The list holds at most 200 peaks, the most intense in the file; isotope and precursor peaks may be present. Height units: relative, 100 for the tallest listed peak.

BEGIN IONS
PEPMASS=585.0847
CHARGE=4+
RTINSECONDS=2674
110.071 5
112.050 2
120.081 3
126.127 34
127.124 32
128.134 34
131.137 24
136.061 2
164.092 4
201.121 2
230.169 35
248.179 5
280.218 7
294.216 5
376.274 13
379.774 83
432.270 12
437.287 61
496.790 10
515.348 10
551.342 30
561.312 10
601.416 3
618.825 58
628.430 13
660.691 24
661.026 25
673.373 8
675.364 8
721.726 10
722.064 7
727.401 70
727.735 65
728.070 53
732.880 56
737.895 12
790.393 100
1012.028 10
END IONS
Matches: {"(+229.16)-K(+229.16)FEEEDLDDILRK(+229.16)": "99%"}
PTMs: a TMT 6/10/11-plex tag on the N-terminus, a TMT 6/10/11-plex tag on K1 and a TMT 6/10/11-plex tag on K13
Chemical formula: C96[13C]12H176N21[15N]3O32
Calculated mass: 2336.3196 Da
Matched intensity: 69%
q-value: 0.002
Protein's organism: Homo sapiens
Annotated peaks:
ion	m/z
y1+	376.274
y4++	379.774
y5++	437.287
y7++	551.342
y9++	673.373
y10++	737.895
b1++	294.216
b3++	432.270
b4++	496.790
b5++	561.312
b6++	618.825
b7++	675.364
b8++	732.880
b9++	790.393
y2-NH3+	515.348
y3-NH3+	628.430
F immonium	120.081
tag ion	230.169
reporter	126.127
reporter	127.124
reporter	128.134
reporter	131.137

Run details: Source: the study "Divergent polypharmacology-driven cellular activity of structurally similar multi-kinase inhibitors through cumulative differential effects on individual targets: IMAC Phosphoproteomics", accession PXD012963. In terms of species, the sample is from Homo sapiens. Sample details: strain: NCI-H1155; material: cells; health: lung cancer cell line; dose: 1 µM; time: 3 h; extract: IMAC phosphopeptide enrichment; tmt channels: DMSO vehicle, foretinib, cabozantinib (duplicates each). Protease: trypsin. The mass spectrometer was Q Exactive.